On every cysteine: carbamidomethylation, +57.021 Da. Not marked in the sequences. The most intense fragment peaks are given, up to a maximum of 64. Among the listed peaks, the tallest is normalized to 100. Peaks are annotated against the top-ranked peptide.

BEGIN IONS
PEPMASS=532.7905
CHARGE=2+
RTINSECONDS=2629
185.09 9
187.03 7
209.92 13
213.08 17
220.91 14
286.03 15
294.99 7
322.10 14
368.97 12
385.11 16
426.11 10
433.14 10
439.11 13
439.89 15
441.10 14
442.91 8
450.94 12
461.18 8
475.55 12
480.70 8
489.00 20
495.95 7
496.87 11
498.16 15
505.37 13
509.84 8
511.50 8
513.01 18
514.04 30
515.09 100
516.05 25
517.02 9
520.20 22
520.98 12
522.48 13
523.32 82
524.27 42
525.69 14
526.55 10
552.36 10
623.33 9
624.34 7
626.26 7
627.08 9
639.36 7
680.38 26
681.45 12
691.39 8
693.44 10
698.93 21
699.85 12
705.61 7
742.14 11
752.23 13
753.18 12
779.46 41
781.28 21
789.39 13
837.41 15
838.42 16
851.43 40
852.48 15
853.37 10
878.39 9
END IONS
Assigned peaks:
mz,ion
439.11,y3
552.36,y4
680.38,y5
779.46,y6
878.39,y7
439.89,y7++
187.03,b2
286.03,b3
385.11,b4
513.01,b5
626.26,b6
789.39,b7
523.32,p-H2O++
681.45,y5 M+1
Rank 1: DAVVQLYTR (confident, 99%)
Molecular formula: C47H77N13O15 | Bonds covered: 6 of 8 | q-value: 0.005 | Precursor neutral mass: 1063.566 Da

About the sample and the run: Only two runs are present: one labelled as a control and one labelled 'PDSSalt', probably a salt treatment or a different sample type. The digestion used trypsin. Fragmented by CID. The fragment scans are low resolution (about ±0.5 m/z).